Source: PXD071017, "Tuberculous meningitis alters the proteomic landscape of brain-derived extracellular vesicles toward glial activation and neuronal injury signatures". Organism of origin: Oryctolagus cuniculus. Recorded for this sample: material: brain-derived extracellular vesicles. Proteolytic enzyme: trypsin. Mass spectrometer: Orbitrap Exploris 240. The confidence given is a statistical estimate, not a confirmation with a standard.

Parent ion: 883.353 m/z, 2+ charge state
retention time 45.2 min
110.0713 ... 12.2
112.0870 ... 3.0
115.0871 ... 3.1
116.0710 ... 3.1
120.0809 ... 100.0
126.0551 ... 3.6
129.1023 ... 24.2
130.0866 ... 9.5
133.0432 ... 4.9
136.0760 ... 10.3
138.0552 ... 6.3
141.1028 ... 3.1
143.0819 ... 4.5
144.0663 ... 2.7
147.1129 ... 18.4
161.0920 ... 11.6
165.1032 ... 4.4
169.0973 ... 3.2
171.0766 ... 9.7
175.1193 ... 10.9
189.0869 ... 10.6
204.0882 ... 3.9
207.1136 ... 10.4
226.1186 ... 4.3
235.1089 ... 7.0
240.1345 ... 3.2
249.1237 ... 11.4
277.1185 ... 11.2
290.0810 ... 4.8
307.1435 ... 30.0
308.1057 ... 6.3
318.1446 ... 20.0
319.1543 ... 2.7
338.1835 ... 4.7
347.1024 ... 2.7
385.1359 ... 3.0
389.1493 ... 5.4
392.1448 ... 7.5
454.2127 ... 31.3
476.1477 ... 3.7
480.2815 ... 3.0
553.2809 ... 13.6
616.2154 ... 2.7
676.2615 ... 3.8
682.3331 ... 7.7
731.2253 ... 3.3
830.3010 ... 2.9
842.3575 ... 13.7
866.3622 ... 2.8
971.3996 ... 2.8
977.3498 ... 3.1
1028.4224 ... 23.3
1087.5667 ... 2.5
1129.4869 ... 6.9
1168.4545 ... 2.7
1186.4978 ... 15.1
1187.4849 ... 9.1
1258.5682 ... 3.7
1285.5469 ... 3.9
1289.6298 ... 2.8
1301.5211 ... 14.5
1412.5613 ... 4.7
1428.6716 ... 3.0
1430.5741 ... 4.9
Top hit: TSFEDGTGEC[Carbamidomethyl]EVFC[Carbamidomethyl]K
Confidence in the match: 99%
Alternatives: none
Calculated mass: 1764.6971 Da
Explained intensity: 77%
Bonds covered: 13 of 14
Organism: Oryctolagus cuniculus
Measured neutral mass: 1764.691 Da
Annotation: [(120.0809, "Imm-F"), (129.1023, "y1-H2O"), (130.0866, "y1-NH3"), (133.0432, "Imm-C(cam)"), (147.1129, "y1"), (161.0920, "a2"), (171.0766, "b2-H2O"), (189.0869, "b2"), (207.1136, "int SF-CO"), (235.1089, "int SF"), (249.1237, "int FE-CO"), (277.1185, "int FE"), (290.0810, "int EC[Carbamidomethyl]"), (307.1435, "y2"), (308.1057, "int FC[Carbamidomethyl]"), (318.1446, "b3-H2O"), (347.1024, "int GEC[Carbamidomethyl]"), (389.1493, "int C[Carbamidomethyl]EV"), (392.1448, "int FED"), (454.2127, "y3"), (476.1477, "int GEC[Carbamidomethyl]E"), (553.2809, "y4"), (682.3331, "y5"), (842.3575, "y6"), (971.3996, "y7"), (1028.4224, "y8"), (1129.4869, "y9"), (1168.4545, "y10-H2O"), (1186.4978, "y10"), (1301.5211, "y11"), (1412.5613, "y12-H2O"), (1430.5741, "y12")]